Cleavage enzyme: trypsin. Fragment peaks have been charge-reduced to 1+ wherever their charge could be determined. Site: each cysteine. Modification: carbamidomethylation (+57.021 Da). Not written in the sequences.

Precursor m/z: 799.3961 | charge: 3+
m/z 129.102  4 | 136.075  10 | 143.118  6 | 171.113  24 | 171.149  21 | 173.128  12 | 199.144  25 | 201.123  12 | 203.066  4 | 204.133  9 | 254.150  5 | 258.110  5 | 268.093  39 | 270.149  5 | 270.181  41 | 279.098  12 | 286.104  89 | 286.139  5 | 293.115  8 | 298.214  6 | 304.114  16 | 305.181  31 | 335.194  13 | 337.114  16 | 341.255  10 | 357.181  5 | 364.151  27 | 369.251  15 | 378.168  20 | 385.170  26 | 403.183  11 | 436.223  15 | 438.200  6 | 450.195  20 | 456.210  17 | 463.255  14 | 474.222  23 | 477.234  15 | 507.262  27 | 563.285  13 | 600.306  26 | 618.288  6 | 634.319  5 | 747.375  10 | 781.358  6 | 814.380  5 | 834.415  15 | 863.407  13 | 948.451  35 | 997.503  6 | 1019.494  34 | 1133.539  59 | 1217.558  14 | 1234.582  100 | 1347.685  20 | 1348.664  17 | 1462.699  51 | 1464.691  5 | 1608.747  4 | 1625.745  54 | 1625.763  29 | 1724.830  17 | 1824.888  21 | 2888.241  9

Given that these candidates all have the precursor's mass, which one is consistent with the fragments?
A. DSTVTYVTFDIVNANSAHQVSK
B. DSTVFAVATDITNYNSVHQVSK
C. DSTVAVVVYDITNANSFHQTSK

Best fit: C
Per candidate, the matched b and y ions number 5 for A, 4 for B and 18 for C.

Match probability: 0.99
Peak identities: 335.194 is y3; 463.255 is y4; 600.306 is y5; 747.375 is y6; 834.415 is y7; 948.451 is y8; 1019.494 is y9; 1133.539 is y10; 1234.582 is y11; 1347.685 is y12; 1462.699 is y13; 1625.763 is y14; 1724.830 is y15; 997.503 is y18^2; 203.066 is b2; 304.114 is b3; 403.183 is b4; 474.222 is b5; 129.102 is y1-H2O; 1217.558 is y11-NH3; 1608.747 is y14-NH3; 286.104 is b3-H2O; 385.170 is b4-H2O; 456.210 is b5-H2O; 143.118 is int(VA-CO); 171.113 is int(VA); 171.149 is int(VV-CO); 173.128 is int(TV-CO); 199.144 is int(VV); 201.123 is int(TV); 270.181 is int(VAV); 279.098 is int(YD); 298.214 is int(VVV); 369.251 is int(VAVV); 378.168 is int(VYD); 477.234 is int(VVYD); 136.075 is imm Y